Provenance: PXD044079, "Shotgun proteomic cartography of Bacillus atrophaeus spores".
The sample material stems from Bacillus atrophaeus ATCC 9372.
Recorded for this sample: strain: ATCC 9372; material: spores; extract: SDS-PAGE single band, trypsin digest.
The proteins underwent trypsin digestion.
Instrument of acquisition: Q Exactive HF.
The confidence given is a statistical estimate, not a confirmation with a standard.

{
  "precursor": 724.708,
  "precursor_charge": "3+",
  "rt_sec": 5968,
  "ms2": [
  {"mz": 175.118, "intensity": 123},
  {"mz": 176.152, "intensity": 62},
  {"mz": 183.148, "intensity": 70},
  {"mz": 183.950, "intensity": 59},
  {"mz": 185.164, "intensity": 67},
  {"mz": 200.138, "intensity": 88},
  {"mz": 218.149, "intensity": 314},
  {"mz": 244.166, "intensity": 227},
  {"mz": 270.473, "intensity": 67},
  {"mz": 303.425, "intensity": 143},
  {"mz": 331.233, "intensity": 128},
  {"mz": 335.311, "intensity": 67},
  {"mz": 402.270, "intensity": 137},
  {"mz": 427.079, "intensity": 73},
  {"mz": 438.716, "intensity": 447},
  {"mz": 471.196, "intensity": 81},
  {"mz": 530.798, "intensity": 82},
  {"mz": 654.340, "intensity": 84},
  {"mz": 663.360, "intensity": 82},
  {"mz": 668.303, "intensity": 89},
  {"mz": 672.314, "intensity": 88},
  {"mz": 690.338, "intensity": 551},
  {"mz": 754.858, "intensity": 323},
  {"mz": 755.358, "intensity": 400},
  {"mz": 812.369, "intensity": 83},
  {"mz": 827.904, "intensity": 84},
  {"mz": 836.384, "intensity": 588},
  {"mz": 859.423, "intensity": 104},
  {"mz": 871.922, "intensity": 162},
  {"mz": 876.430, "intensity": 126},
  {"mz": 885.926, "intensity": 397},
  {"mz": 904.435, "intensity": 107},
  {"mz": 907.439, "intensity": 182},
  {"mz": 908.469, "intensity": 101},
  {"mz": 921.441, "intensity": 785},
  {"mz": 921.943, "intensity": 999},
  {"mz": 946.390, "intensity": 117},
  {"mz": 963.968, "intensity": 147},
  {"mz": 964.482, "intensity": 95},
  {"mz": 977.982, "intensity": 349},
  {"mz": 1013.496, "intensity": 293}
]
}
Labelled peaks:
y2	218.149
y3	331.233
y4	402.270
y8	908.469
b7	876.430
b7^2+	438.716
b11^2+	690.338
b12^2+	754.858
b13^2+	836.384
b14^2+	885.926
b15^2+	921.441
b16^2+	977.982
b17^2+	1013.496
y2-H2O	200.138
y15-NH3^2+	921.943
b12^2+ M+1	755.358
Leading candidate: VRGERYDQFIDEYVALAK, high, 99%
Modified residues: none; Bonds covered: 9 of 17; Protein's organism: Bacillus atrophaeus